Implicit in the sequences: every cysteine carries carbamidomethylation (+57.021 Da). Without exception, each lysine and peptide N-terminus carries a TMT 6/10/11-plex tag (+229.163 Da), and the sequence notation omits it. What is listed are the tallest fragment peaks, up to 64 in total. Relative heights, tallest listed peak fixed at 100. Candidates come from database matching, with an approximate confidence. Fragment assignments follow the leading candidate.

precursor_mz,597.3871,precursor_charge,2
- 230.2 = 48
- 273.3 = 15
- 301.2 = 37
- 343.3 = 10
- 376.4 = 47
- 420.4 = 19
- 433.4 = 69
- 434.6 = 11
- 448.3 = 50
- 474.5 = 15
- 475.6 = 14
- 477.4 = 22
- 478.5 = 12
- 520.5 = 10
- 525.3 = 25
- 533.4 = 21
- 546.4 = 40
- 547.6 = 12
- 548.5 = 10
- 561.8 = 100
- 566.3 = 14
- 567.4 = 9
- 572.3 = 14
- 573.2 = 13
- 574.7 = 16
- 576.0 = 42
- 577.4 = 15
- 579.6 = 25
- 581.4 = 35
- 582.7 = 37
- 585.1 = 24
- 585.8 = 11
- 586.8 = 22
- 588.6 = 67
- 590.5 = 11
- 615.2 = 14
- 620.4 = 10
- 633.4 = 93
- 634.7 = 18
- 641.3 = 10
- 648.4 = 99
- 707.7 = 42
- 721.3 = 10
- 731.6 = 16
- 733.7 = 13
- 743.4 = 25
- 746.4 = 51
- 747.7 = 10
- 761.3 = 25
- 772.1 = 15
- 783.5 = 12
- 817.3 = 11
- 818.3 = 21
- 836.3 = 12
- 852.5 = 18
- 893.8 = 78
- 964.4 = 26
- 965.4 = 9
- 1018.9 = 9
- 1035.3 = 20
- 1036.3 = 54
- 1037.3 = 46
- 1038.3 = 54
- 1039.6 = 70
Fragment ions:
376.4	y1 +K
433.4	y2 +G
546.4	y3 +L
633.4	y4 +S
746.4	y5 +L
893.8	y6 +F
301.2	b1 +A
448.3	b2 +F
648.4	b4 +LS
743.4	b5-H2O
273.3	a1
420.4	a2
533.4	a3
620.4	a4
588.6	p-H2O++
434.6	y2 isotope
547.6	y3 isotope
ID: AFLSLGK
Match confidence: 0.99
Mods: only the fixed ones
Molecular formula: C51[13C]8H98N10[15N]2O13
Matched intensity: 41%
Protein match: Teneurin-3 (TENM3, Q9P273)
Taxon: Homo sapiens
Neutral mass: 1192.760 Da

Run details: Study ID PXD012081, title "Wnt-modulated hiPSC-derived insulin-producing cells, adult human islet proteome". The sample originates from Homo sapiens. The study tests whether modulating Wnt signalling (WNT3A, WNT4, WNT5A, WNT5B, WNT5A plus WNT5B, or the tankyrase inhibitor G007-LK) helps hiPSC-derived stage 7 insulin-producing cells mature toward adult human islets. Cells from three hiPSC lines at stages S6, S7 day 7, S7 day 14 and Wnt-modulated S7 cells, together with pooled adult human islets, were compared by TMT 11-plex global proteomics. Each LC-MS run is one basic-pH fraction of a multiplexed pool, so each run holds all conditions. Sample details: run type: fraction series; material: hiPSC-derived pancreatic endocrine cells and adult pancreatic islets (mixed in TMT pool); extract: basic pH reversed-phase peptide fraction. The digest was prepared with trypsin. Fragment spectra were generated by CID and measured on Orbitrap Fusion. Fragment masses are of low resolution, good to about 0.5 m/z.